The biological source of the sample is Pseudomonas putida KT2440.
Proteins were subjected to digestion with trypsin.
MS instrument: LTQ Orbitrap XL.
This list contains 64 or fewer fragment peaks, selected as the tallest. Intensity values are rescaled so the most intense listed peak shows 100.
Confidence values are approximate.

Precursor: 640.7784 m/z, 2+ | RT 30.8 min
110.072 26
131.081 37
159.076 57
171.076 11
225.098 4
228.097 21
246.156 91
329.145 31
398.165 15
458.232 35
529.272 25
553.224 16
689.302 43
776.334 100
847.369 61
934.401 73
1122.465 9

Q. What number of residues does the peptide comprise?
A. 13 residues in total.

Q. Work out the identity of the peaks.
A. 131.081: a2; 159.076: b2; 228.097: b3-H2O; 246.156: y2; 329.145: b4-H2O; 458.232: y4; 529.272: y5; 553.224: y11-NH3 2+; 689.302: y6; 776.334: y7; 847.369: y8; 934.401: y9

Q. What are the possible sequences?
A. SASTSASC[+57.0215]APDAR
Conf.: confident, 99%